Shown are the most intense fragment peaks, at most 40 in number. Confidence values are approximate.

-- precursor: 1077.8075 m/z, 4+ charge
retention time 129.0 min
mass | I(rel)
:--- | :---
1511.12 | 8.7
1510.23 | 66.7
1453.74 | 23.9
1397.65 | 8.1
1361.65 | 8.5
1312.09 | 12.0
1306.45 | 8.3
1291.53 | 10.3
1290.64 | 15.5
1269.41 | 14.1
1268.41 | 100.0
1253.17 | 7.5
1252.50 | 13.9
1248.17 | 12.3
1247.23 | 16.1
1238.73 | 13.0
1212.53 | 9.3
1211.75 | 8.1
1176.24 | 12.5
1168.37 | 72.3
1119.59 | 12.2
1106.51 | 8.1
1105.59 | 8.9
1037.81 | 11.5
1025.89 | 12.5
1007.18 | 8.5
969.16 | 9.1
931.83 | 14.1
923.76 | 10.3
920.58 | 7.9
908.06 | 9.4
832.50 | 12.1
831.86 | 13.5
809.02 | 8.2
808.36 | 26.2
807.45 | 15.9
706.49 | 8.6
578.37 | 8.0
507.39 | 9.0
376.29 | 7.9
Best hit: [TMT6plex]-VVPENLGLQEGTHELC[Nethylmaleimide]YNAAC[Nethylmaleimide]ALIGQGQLTQAMK[TMT6plex] (prob. 90%)
Modifications: a TMT 6/10/11-plex tag on the N-terminus, N-ethylmaleimide on C16, N-ethylmaleimide on C21 and a TMT 6/10/11-plex tag on K34; Elemental formula: C182[13C]8H305N47[15N]2O58S3; Precursor mass error: +5.0 ppm; Matched intensity: 32%; Bonds covered: 12 of 33; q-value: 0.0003; Species: Mus musculus; Stretches of unproven order: V1-L15, Y17-N18, C21-I24, G25-Q26, G27-L29
Interpreted peaks:
- 376.29: y1
- 507.39: y2
- 578.37: y3
- 706.49: y4
- 807.45: y5
- 923.76: b15^2
- 1037.81: b16^2
- 1105.59: y8
- 1176.24: b18^2
- 1211.75: b19^2
- 1247.23: b20^2
- 1290.64: y10
- 1291.53: y10 isotope
- 1510.23: b24^2

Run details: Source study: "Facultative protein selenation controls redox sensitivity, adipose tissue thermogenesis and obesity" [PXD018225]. Biological source: Mus musculus. The protease used was trypsin. Fragment spectra were generated by CID and measured on LTQ Orbitrap Velos. The fragment scans are low resolution (about ±0.5 m/z).